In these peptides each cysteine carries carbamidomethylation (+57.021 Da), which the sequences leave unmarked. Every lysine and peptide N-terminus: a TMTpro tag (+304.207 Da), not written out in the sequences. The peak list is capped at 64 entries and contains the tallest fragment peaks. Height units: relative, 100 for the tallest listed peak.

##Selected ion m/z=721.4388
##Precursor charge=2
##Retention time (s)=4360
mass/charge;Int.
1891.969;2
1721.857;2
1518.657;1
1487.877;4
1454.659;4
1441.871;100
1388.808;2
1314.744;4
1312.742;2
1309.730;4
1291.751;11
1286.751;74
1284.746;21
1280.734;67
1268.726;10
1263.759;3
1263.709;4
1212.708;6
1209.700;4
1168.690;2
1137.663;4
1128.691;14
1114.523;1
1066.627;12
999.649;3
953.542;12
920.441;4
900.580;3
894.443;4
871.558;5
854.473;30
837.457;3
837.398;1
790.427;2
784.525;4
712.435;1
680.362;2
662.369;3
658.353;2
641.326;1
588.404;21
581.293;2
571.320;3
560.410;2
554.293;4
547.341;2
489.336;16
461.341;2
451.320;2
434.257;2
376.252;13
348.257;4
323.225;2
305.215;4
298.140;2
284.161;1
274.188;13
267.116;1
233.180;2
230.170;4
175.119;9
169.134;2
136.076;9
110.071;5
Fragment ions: 175.119 is y1 | 274.188 is y2 | 284.161 is int. PVS | 298.140 is int. PAE | 305.215 is tag ion | 348.257 is a1 | 376.252 is b1 | 461.341 is a2 | 489.336 is b2 | 554.293 is y5-17 | 560.410 is a3 | 571.320 is y5 | 581.293 is int. PVSPAE | 588.404 is b3 | 641.326 is y6-17 | 658.353 is y6 | 712.435 is parent-18^2+ | 784.525 is b5 | 854.473 is y8 | 871.558 is b6 | 953.542 is y9 | 1066.627 is y10 | 1168.690 is b9 | 1441.871 is parent
Likeliest peptide: AIVPVSPAEVR
Confidence: 99%
Runners-up: none in contention
PTMs: only the fixed ones
Chemical formula: C59[13C]7H113N15[15N]2O18
Calculated mass: 1440.8625 Da
Mass error: +0.4 ppm
Bond coverage: 7 of 10
From protein: Inositol 1,4,5-trisphosphate-gated calcium channel ITPR1 (Itpr1, P29994)
Protein positions: 431-441
Protein's organism: Rattus norvegicus
Observed mass: 1440.863 Da
Cleavage: one end was not made by the enzyme
Order not fixed by the main ion series: P4-V5, P7-E9

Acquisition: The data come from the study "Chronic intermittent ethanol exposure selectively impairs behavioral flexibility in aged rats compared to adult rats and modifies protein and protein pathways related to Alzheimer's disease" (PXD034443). Source organism: Rattus norvegicus. Experimental condition: material: hippocampus; time: young adult (8 weeks old at start); tmt mix: ethanol gavage and water gavage rats; fraction: 5. Enzyme: trypsin. For these measurements the instrument was Q Exactive HF.